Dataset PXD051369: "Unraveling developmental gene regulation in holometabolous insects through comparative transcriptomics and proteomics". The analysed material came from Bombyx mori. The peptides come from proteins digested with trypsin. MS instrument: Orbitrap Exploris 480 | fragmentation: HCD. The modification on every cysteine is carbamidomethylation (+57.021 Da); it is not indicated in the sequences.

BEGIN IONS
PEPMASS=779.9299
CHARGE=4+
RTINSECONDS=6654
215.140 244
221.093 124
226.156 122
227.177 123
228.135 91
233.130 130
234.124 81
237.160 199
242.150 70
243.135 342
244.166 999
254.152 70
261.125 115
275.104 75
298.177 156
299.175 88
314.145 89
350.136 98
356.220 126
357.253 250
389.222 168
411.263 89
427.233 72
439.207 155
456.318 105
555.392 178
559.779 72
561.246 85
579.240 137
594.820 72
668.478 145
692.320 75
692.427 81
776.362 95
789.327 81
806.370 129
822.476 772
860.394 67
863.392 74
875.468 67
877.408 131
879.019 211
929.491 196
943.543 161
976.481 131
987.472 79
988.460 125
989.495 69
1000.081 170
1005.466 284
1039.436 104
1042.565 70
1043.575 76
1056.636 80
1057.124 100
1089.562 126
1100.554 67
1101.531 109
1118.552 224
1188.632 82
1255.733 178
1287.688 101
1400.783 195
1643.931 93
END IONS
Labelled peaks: 244.17 (y2), 357.25 (y3), 456.32 (y4), 555.39 (y5), 668.48 (y6), 1255.73 (y12), 692.43 (y13 2+), 1643.93 (y15), 822.48 (y15 2+), 879.02 (y16 2+), 943.54 (y17 2+), 1000.08 (y18 2+), 1056.64 (y19 2+), 221.09 (b2), 350.14 (b3), 579.24 (b6), 692.32 (b7), 806.37 (b8), 877.41 (b9), 1005.47 (b10), 1118.55 (b11), 226.16 (y2-H2O), 860.39 (b9-NH3), 1100.55 (b11-H2O), 1101.53 (b11-NH3), 215.14 (internal IE-CO), 227.18 (internal LI), 228.14 (internal LN), 233.13 (internal PY-CO), 242.15 (internal QL), 243.14 (internal IE), 261.13 (internal PY), 299.18 (internal ALN), 314.15 (internal NAQ), 356.22 (internal LIE), 389.22 (internal PYK), 427.23 (internal LNAQ)
Putative IDs:
- YGESAALNAQLIEIPYKGDQSSLIVVLPK: 99%
Precursor mass error: +3.2 ppm | Matched intensity: 70% | Bonds covered: 18 of 28 | Precursor neutral mass: 3115.690 Da